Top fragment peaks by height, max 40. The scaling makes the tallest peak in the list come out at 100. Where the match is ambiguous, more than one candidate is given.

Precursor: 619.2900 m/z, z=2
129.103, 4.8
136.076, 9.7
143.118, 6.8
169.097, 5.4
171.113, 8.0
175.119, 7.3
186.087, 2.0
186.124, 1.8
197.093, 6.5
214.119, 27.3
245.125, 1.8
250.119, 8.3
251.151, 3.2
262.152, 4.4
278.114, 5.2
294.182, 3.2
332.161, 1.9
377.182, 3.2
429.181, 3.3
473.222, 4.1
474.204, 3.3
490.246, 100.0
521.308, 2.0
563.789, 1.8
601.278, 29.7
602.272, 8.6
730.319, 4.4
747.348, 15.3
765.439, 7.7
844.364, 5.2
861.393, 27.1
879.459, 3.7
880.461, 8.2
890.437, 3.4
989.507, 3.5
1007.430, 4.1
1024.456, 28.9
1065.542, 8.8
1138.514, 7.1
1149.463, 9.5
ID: VNYNQEPMSR
ID confidence: probable, 90%
Formula: C51H80N16O18S
Calculated monoisotopic mass: 1236.5557 Da
Precursor error: +7.9 ppm
Bond coverage: 6 of 9
Protein: Ras-related protein Rab-28 (RAB28, P51157)
Location: 199-208
Protein's organism: Homo sapiens
Ion assignments:
- immonium Y, 136.076
- y1, 175.119
- a2, 186.124
- b2-NH3, 197.093
- b2, 214.119
- y2-NH3, 245.125
- int. NY-CO, 250.119
- y2, 262.152
- int. NY, 278.114
- b3, 377.182
- b4-NH3, 474.204
- y4, 490.246
- b5-H2O, 601.278
- b6-H2O, 730.319
- y6, 747.348
- y7-NH3, 844.364
- y7, 861.393
- y8-NH3, 1007.430
- y8, 1024.456

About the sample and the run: Sample source (organism): Homo sapiens. Fragmentation mode: HCD.